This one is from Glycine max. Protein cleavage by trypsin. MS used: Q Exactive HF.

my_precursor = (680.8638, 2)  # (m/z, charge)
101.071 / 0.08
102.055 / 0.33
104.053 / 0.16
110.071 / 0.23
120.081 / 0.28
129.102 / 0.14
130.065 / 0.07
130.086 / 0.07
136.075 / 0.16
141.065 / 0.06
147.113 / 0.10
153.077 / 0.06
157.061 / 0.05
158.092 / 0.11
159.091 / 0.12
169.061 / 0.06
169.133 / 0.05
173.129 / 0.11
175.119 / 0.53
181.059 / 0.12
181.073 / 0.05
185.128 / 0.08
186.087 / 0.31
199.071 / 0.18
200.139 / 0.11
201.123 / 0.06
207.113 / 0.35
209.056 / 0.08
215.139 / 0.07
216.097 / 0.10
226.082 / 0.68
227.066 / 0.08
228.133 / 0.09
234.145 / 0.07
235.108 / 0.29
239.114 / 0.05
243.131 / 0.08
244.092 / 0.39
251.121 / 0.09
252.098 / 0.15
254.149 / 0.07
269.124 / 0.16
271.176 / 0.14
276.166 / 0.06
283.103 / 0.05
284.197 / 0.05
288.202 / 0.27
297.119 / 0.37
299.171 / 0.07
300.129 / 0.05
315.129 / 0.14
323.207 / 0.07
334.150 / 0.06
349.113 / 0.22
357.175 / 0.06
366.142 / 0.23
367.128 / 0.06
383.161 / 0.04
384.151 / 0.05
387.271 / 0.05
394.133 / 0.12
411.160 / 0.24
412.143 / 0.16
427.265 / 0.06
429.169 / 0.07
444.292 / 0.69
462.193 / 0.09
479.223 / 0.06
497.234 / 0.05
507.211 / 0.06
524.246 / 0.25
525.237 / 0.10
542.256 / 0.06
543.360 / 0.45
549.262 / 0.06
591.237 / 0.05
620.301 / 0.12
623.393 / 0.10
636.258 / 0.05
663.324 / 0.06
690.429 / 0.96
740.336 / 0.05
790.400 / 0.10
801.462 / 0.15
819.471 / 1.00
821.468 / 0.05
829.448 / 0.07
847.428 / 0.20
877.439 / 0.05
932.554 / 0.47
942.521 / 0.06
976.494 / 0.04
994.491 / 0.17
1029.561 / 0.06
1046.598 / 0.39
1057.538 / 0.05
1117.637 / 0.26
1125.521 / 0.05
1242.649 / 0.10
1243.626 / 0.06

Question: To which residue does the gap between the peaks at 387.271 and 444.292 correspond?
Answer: The gap equals 57.021 and corresponds to glycine (G), which has a residue mass of 57.021.

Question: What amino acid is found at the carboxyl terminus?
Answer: Arginine, symbol R.

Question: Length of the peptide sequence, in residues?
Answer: Residue count: 12.

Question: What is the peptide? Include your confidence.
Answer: ENANLEFVGVIR (0.99)

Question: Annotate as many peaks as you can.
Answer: a1 102.055, immonium F 120.081, y1-NH3 158.092, y1 175.119, internal NA 186.087, internal NL-CO 200.139, internal LE-CO 215.139, a2 216.097, b2-H2O 226.082, b2-NH3 227.066, internal NL 228.133, internal LE 243.131, b2 244.092, y2-NH3 271.176, y2 288.202, b3-H2O 297.119, internal ANL 299.171, internal NAN 300.129, b3 315.129, internal NLE 357.175, y3 387.271, b4-H2O 411.160, b4-NH3 412.143, y4-NH3 427.265, b4 429.169, y4 444.292, b5-H2O 524.246, b5 542.256, y5 543.360, y6 690.429, y7-H2O 801.462, y7 819.471, y8 932.554, y9 1046.598, y10 1117.637

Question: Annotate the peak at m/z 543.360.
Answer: m/z 543.360 represents y5, namely the last 5 residues (VGVIR), charge 1+.

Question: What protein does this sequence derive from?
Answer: Cysteine proteinase inhibitor (N2, A0A0R0G8Z2), residues 133 to 144 (shared; other genes: 2).

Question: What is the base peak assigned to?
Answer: That peak, m/z 819.471, is y7: the last 7 residues (EFVGVIR), charge 1+.